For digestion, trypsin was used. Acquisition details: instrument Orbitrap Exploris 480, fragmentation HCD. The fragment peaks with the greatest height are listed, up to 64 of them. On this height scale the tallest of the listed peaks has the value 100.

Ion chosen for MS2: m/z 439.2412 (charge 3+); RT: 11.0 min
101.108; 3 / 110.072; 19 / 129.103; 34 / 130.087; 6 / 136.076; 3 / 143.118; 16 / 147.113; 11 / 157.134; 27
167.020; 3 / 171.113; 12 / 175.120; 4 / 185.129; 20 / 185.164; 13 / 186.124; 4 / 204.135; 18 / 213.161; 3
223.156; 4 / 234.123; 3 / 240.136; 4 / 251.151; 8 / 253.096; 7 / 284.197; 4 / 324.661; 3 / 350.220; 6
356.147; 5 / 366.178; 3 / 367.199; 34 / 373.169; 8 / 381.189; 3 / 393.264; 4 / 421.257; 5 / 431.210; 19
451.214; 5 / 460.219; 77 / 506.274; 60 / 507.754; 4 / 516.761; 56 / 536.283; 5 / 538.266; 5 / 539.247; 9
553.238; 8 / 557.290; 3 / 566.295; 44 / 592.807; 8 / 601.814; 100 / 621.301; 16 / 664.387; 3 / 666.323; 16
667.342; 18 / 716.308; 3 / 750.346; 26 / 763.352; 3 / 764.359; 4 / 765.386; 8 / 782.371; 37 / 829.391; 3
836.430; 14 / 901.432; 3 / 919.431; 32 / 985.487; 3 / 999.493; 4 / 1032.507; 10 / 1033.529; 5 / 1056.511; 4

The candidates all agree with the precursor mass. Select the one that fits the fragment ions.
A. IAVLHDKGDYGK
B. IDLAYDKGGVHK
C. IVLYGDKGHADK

IAVLHDKGDYGK, candidate A. Matched b and y ions by option: 14 for A, 2 for B and 3 for C.

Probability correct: 0.99
Assignments: 147.113 [y(1)] | 204.135 [y(2)] | 367.199 [y(3)] | 539.247 [y(5)] | 667.342 [y(6)] | 782.371 [y(7)] | 919.431 [y(8)] | 460.219 [y(8)++] | 1032.507 [y(9)] | 516.761 [y(9)++] | 566.295 [y(10)++] | 601.814 [y(11)++] | 185.129 [b(2)] | 284.197 [b(3)] | 129.103 [y(1)-H2O] | 130.087 [y(1)-NH3] | 186.124 [y(2)-H2O] | 764.359 [y(7)-H2O] | 451.214 [y(8)-H2O++] | 507.754 [y(9)-H2O++] | 557.290 [y(10)-H2O++] | 592.807 [y(11)-H2O++] | 157.134 [a(2)] | 143.118 [AV-CO internal] | 171.113 [AV internal] | 185.164 [VL-CO internal] | 213.161 [VL internal] | 223.156 [LH-CO internal] | 251.151 [LH internal] | 253.096 [HD internal] | 350.220 [VLH internal] | 366.178 [LHD internal] | 381.189 [HDK internal] | 421.257 [AVLH internal] | 101.108 [imm(K)] | 110.072 [imm(H)] | 136.076 [imm(Y)]